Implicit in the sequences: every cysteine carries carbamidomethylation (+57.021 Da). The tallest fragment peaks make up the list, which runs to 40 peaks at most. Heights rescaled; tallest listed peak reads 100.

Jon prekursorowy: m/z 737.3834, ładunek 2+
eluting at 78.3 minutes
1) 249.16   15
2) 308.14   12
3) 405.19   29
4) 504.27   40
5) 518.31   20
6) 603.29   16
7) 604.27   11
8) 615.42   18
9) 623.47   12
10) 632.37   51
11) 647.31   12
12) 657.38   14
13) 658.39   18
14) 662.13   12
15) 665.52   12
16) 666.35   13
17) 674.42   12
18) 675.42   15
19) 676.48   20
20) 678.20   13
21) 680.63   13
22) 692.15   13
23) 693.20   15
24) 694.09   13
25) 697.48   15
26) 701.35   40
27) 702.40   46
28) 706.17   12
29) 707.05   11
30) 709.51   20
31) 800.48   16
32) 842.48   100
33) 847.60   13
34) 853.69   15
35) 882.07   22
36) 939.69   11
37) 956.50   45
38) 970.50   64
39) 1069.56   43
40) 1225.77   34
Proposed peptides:
  YQILNPAGIVGVDD - high, 99%
PTMs: none
Chemical formula: C66H104N16O22
Precursor mass error: +0.8 ppm
Matched intensity: 57%
Cleavage: one end was not made by the enzyme
Order not fixed by the main ion series: Y1-I3, P6-A7, G8-I9, V10-V12
Fragment matches:
  249.16 y2
  405.19 y4 or b3
  504.27 y5
  518.31 b4
  615.42 b5-NH3
  632.37 b5
  674.42 y7
  701.35 a6
  800.48 b7
  842.48 y9
  956.50 y10
  970.50 b9
  1069.56 y11
  1225.77 b12

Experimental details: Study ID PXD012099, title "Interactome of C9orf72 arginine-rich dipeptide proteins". Species: Drosophila melanogaster. Sample conditions: material: brain (adult neurons); genotype: elavGS-driven polyPR (90-100 repeats) with GSTAP tag; treatment: bait: polyPR; extract: tandem affinity purification (GSTAP). Digestion protease: trypsin. The measurements used LTQ Orbitrap Velos as the mass spectrometer and CID for fragmentation. Expect fragment mass errors of up to 0.5 m/z.